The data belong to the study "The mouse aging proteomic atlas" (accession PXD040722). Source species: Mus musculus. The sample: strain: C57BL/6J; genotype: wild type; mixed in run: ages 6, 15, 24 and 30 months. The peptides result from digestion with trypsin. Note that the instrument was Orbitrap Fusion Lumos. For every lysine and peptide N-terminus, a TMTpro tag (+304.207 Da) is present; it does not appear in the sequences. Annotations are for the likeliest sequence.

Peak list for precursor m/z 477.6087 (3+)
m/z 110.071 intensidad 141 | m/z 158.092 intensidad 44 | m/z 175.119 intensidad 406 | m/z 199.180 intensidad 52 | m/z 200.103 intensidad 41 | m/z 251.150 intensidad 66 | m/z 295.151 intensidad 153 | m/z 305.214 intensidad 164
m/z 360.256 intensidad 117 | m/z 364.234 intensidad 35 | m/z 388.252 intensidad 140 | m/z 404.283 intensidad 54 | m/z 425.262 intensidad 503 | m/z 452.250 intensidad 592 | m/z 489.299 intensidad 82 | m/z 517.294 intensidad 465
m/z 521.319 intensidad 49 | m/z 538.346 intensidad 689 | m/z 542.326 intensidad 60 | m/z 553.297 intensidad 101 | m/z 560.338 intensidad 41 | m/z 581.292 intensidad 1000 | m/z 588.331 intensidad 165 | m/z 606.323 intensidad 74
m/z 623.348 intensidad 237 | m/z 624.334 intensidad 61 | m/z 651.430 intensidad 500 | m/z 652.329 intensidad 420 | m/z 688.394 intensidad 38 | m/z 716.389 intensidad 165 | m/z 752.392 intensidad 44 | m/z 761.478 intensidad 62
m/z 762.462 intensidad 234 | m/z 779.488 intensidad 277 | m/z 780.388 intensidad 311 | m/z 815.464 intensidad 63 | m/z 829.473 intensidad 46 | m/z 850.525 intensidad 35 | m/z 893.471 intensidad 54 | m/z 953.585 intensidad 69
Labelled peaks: 110.071 is imm(H), 158.092 is y1-NH3, 175.119 is y1, 200.103 is int AQ, 251.150 is int LH, 295.151 is y2-NH3, 305.214 is intact tag, 364.234 is int LLH, 425.262 is y3, 452.250 is b1, 517.294 is b2-CH4SO, 521.319 is y4-NH3, 538.346 is y4, 553.297 is a2, 581.292 is b2, 588.331 is b3-CH4SO, 624.334 is a3, 651.430 is y5, 652.329 is b3, 716.389 is b4-CH4SO, 752.392 is a4, 762.462 is y6-NH3, 779.488 is y6, 780.388 is b4, 829.473 is b5-CH4SO, 850.525 is y7, 893.471 is b5
Best hit: M[+15.9949]EAQLLLHR (99%)
PTMs: oxidation on M1; Elemental formula: C56[13C]7H108N16[15N]2O17S; Calculated mass: 1429.8036 Da; Precursor error: +0.5 ppm; Share of listed intensity explained: 86%; Backbone bonds with an ion: 7 of 8; Protein: Laminin subunit alpha-3 (Lama3, Q61789); Position in protein: 1994-2002; Observed mass: 1429.804 Da; Order not fixed by the main ion series: L7-H8